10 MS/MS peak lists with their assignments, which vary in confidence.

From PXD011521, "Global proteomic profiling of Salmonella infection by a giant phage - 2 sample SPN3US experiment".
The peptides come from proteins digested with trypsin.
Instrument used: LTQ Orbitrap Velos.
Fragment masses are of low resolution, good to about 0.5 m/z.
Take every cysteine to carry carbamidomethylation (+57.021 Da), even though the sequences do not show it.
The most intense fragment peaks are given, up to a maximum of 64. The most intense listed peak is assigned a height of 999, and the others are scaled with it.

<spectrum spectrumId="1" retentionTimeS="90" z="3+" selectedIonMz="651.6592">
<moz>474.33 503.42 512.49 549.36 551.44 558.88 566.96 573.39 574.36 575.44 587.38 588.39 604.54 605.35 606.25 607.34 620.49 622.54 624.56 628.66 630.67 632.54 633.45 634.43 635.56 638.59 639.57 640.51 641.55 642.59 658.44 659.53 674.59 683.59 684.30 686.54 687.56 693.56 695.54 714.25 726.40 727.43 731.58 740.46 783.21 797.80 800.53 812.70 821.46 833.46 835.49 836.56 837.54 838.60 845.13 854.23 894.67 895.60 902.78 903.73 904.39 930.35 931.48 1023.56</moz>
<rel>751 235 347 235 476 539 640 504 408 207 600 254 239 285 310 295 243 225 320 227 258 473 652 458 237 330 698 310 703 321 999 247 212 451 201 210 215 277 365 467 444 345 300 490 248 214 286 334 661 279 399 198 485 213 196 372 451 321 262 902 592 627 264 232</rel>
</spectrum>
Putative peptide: NHTTIFSEW(ox)YALDLVK (likely)
Neutral mass: 1951.956 Da
Fragment ions: 474.33 [y4], 587.38 [y5], 658.44 [y6], 821.46 [y7], 1023.56 [y8], 512.49 [y8++], 620.49 [y10++], 714.25 [b6], 930.35 [b8], 566.96 [b9++], 684.30 [b11++], 740.46 [b12++], 797.80 [b13++], 904.39 [b15++], 503.42 [y8-H2O++], 549.36 [b5-H2O], 588.39 [y5 M+1], 659.53 [y6 M+1], 931.48 [b8 M+1]

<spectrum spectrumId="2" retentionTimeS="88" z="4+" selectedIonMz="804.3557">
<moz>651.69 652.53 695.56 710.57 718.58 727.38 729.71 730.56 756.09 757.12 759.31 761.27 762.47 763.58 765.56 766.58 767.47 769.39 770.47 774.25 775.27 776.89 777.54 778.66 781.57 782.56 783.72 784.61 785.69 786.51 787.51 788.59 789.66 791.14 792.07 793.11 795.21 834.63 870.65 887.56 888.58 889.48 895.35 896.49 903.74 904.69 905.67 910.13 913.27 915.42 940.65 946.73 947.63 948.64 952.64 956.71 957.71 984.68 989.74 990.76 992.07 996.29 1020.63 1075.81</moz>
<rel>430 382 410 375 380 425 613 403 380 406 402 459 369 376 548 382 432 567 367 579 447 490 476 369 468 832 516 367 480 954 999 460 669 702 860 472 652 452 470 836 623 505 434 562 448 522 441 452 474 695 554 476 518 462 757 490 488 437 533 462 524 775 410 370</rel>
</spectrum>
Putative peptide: no confident match
Neutral mass: 3213.394 Da

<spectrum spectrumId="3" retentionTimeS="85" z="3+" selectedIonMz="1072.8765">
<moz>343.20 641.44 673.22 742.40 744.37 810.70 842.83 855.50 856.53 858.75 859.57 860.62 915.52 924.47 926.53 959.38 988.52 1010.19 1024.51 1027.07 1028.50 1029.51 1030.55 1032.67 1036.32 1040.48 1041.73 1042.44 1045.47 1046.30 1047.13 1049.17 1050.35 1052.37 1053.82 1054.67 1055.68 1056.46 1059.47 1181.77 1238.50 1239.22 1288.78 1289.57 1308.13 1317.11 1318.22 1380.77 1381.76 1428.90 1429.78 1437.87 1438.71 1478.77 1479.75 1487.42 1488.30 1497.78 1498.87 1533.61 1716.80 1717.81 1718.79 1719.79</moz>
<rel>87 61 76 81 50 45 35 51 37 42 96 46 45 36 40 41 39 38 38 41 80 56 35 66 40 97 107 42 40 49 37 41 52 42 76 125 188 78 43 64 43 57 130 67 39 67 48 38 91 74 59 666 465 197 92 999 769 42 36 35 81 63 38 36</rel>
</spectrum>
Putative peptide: HIGPDAAQQQEM(ox)LNAVGAESLNALTGQIVPK (likely); HIGPDAAQQQEM(ox)LNAVGAQSLN(deam)ALTGQIVPK (long shot); HIGPDAAQQQEM(ox)LNAVGAQ(deam)SLNALTGQIVPK (long shot)
Neutral mass: 3215.608 Da
Fragment ions for the leading candidate: 343.20 [y3], 641.44 [y6], 742.40 [y7], 855.50 [y8], 926.53 [y9], 1040.48 [y10], 1497.78 [y15], 1046.30 [b10], 924.47 [b18++], 1032.67 [b20++], 1181.77 [b23++], 1288.78 [b25++], 1317.11 [b26++], 1437.87 [b28++], 1487.42 [b29++], 1028.50 [b10-H2O], 1308.13 [b26-H2O++], 1047.13 [b10 M+1], 1498.87 [y15 M+1]

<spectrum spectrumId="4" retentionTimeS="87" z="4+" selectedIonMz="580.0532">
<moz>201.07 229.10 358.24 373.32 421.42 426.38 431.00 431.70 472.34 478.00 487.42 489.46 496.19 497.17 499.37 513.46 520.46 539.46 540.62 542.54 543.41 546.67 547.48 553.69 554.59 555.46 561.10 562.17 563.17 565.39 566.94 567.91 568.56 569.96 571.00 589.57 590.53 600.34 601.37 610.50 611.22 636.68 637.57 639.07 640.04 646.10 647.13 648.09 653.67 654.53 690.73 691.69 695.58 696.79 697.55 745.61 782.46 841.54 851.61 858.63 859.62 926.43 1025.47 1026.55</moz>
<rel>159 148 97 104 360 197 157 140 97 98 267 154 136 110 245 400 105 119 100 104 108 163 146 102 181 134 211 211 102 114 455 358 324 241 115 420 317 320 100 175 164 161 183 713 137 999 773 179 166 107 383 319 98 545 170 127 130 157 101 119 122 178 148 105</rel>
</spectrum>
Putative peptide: DLEEIPDNVIADLDIH(ox)PVKR (toss-up); DLEEIPDNVIADLDIHP(ox)VKR (long shot)
These differ only in where the modification sits.
Neutral mass: 2316.184 Da
Fragment ions for the leading candidate: 499.37 [y4], 696.79 [y12++], 859.62 [y15++], 229.10 [b2], 358.24 [b3], 487.42 [b4], 600.34 [b5], 926.43 [b8], 1025.47 [b9], 513.46 [b9++], 569.96 [b10++], 201.07 [a2], 601.37 [b5 M+1], 1026.55 [b9 M+1]

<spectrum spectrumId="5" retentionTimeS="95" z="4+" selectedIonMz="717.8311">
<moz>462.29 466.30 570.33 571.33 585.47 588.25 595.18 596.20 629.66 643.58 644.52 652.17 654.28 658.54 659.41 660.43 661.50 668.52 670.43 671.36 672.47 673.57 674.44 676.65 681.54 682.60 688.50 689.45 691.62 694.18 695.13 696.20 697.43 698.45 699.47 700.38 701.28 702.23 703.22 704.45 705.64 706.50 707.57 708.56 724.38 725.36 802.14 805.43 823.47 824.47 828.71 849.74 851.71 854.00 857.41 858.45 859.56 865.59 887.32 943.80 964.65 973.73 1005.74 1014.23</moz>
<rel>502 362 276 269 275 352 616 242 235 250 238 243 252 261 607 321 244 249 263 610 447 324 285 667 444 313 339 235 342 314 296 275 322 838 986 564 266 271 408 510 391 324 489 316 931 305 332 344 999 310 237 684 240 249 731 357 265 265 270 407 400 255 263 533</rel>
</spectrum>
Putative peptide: AWQSDAPTPESPFTPFADVVEEYQR isolated at M+1 (very likely)
Modified residues: none
Monoisotopic mass: 2866.3086 Da
Intensity explained: 29%
Neutral mass: 2867.295 Da (M+1 peak)
Fragment ions: 466.30 [y3], 595.18 [y4], 724.38 [y5], 823.47 [y6], 849.74 [y14++], 588.25 [b5], 659.41 [b6], 857.41 [b8], 973.73 [b18++], 570.33 [b5-H2O], 596.20 [y4 M+1], 660.43 [b6 M+1], 725.36 [y5 M+1], 824.47 [y6 M+1], 858.45 [b8 M+1]

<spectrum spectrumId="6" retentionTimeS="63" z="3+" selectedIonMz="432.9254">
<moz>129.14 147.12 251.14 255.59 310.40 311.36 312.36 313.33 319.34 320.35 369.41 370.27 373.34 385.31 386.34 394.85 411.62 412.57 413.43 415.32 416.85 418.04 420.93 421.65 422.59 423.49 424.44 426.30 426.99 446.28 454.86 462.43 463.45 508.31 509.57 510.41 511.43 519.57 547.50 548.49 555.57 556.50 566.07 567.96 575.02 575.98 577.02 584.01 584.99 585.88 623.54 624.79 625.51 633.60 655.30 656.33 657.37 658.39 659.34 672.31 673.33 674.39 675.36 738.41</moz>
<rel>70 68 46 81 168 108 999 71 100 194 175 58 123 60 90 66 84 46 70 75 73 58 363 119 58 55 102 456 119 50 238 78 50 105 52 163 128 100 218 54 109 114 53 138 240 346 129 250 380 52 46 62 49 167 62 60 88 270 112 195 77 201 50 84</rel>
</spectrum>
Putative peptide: KGP(ox)FIDLHLLK (likely)
Neutral mass: 1295.754 Da
Fragment ions: 147.12 [y1], 373.34 [y3], 510.41 [y4], 623.54 [y5], 312.36 [y5++], 738.41 [y6], 426.30 [y7++], 556.50 [y9++], 584.99 [y10++], 446.28 [b4], 674.39 [b6], 519.57 [b9++], 575.98 [b10++], 129.14 [y1-H2O], 675.36 [b6 M+1]

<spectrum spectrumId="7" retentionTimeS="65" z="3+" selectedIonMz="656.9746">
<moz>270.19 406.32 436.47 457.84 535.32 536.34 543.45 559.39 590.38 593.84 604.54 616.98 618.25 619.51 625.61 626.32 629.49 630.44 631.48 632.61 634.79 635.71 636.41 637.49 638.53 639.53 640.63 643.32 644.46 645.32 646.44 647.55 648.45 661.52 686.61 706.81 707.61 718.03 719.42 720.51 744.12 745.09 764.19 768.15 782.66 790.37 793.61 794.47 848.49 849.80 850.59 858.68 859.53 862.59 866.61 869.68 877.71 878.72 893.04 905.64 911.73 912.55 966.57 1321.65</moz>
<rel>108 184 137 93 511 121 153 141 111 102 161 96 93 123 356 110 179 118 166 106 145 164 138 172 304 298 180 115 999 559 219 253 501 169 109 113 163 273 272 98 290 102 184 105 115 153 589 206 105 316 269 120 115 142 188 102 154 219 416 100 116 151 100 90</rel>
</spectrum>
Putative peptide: ALSYNN(deam)IADTDAALECVK (toss-up); ALSYN(deam)NIADTDAALECVK (toss-up)
These differ only in where the modification sits.
Neutral mass: 1967.902 Da
Fragment ions for the leading candidate: 406.32 [y3], 535.32 [y4], 648.45 [y5], 719.42 [y6], 790.37 [y7], 905.64 [y8], 768.15 [y14++], 849.80 [y15++], 893.04 [y16++], 848.49 [b8], 590.38 [b11++], 625.61 [b12++], 1321.65 [b13], 661.52 [b13++], 718.03 [b14++], 782.66 [b15++], 862.59 [b16++], 631.48 [y5-NH3], 644.46 [y12-H2O++], 616.98 [b12-H2O++], 636.41 [a6], 536.34 [y4 M+1], 720.51 [y6 M+1]

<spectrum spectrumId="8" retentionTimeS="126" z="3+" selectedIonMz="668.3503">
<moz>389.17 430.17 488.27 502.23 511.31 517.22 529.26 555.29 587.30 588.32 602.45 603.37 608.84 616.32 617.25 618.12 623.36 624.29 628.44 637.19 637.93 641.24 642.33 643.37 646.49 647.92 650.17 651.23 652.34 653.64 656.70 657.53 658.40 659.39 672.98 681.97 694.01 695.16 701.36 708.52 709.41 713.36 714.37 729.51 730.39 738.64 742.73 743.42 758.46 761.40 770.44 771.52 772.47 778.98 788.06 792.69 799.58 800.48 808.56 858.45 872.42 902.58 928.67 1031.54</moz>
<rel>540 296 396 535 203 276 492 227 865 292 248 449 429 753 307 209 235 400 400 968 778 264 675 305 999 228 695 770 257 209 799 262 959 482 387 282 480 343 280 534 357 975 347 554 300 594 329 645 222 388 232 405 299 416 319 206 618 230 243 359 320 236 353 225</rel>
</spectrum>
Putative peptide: SSNEVVNQLEMLAVDLLK isolated at M+1 (likely); SSN(deam)EVVNQLEMLAVDLLK (long shot); SSNEVVNQ(deam)LEMLAVDLLK (long shot)
Neutral mass: 2002.029 Da (M+1 peak)
Fragment ions for the leading candidate: 488.27 [y4], 587.30 [y5], 658.40 [y6], 771.52 [y7], 902.58 [y8], 1031.54 [y9], 637.19 [y11++], 694.01 [y12++], 743.42 [y13++], 517.22 [b5], 858.45 [b8], 672.98 [b12++], 708.52 [b13++], 872.42 [b16++], 928.67 [b17++], 616.32 [b6 or b11++], 588.32 [y5 M+1], 659.39 [y6 M+1]

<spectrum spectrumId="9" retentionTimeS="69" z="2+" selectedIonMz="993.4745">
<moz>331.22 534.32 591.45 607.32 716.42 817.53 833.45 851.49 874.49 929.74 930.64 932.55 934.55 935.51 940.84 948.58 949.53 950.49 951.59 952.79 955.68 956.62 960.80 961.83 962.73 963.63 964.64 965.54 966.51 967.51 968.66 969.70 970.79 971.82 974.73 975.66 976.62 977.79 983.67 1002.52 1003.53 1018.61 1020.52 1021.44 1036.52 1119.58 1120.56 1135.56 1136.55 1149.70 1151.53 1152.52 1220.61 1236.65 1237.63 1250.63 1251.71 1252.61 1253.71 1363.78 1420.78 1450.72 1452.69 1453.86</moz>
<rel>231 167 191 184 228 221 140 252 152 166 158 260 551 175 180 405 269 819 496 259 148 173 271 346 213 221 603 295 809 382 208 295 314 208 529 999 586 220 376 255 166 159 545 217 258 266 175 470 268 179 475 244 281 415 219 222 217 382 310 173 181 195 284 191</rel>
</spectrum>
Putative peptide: FTGEVSLTGQP(ox)FVM(ox)EPSK (long shot); FTGEVSLTGQPFVM(ox)EP(ox)SK (long shot)
These differ only in where the modification sits.
Neutral mass: 1984.934 Da
Fragment ions for the leading candidate: 331.22 [y3], 607.32 [y5], 966.51 [y8], 1151.53 [y10], 1252.61 [y11], 1452.69 [y13], 534.32 [b5], 1020.52 [b10], 716.42 [b7-H2O], 874.49 [b9-H2O], 1002.52 [b10-H2O], 967.51 [y8 M+1], 1021.44 [b10 M+1], 1152.52 [y10 M+1], 1253.71 [y11 M+1], 1453.86 [y13 M+1]

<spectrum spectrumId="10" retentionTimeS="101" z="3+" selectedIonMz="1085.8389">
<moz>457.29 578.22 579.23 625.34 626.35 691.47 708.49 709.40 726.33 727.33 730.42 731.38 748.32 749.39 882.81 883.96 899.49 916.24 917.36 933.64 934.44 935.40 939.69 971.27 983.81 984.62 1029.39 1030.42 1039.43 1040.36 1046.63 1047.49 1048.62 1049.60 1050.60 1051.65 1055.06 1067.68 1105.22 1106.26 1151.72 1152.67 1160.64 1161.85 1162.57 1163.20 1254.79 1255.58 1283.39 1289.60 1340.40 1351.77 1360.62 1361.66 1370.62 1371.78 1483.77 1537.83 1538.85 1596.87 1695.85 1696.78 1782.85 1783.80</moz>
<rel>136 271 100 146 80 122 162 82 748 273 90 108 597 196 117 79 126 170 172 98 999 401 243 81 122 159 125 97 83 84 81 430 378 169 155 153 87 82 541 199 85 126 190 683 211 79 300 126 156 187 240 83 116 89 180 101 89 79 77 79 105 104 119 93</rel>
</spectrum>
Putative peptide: AAGEQPATPQVTAEDASASLAELLN(deam)AGLGGSDNE (very likely)
Modified residues: deamidation on N25
Monoisotopic mass: 3254.5063 Da
Intensity explained: 65%
Neutral mass: 3254.495 Da
Fragment ions: 578.22 [y6], 748.32 [y8], 934.44 [y10], 1047.49 [y11], 1160.64 [y12], 1289.60 [y13], 1360.62 [y14], 457.29 [b5], 625.34 [b7], 726.33 [b8], 1151.72 [b12], 1537.83 [b16], 1695.85 [b18], 1782.85 [b19], 1105.22 [b23++], 1161.85 [b24++], 1254.79 [b26++], 1283.39 [b27++], 917.36 [y10-NH3], 1029.39 [y11-H2O], 939.69 [b20-H2O++], 1152.67 [b24-H2O++], 579.23 [y6 M+1], 626.35 [b7 M+1], 727.33 [b8 M+1], 749.39 [y8 M+1], 935.40 [y10 M+1], 1361.66 [y14 M+1], 1538.85 [b16 M+1], 1696.78 [b18 M+1], 1783.80 [b19 M+1]